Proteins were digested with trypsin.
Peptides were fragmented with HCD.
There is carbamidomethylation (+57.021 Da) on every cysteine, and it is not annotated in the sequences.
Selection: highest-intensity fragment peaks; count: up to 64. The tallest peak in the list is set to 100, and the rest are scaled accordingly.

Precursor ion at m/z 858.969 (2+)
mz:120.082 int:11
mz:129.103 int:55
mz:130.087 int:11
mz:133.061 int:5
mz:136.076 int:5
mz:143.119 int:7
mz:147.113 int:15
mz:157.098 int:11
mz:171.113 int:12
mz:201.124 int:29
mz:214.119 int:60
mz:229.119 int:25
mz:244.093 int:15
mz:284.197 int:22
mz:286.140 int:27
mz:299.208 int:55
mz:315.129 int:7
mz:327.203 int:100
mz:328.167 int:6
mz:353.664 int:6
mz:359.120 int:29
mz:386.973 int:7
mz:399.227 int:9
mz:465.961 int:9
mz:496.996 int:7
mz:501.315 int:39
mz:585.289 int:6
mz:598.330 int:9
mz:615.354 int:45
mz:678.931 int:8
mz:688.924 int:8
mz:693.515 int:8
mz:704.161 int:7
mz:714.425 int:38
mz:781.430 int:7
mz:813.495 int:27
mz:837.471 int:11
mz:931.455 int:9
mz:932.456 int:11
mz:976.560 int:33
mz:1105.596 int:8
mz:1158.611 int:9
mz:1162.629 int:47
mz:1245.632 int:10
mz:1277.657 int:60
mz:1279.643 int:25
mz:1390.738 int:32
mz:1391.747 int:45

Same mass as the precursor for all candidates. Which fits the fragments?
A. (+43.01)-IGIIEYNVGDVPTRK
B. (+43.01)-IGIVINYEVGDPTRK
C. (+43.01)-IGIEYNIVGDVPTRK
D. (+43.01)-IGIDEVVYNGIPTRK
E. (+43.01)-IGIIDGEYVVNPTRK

The answer is E, (+43.01)-IGIIDGEYVVNPTRK.

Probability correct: 99%
Peak labels:
- 327.20: b3
- 1277.66: y11
- 214.12: b2
- 299.21: a3
- 129.10: a1
- 1162.63: y10
- 1391.75: y12 iso1
- 615.35: y5
- 501.32: y4
- 714.43: y6
- 976.56: y8
- 1390.74: y12
- 201.12: int ID-28
- 286.14: int IDG
- 813.50: y7
- 229.12: int ID
- 284.20: int GII
- 147.11: y1
- 171.11: int GI
- 157.10: b1
- 130.09: y1-17
- 399.23: int GIID
- 598.33: y5-17
- 1105.60: y9
- 143.12: int GI-28
- 136.08: imm Y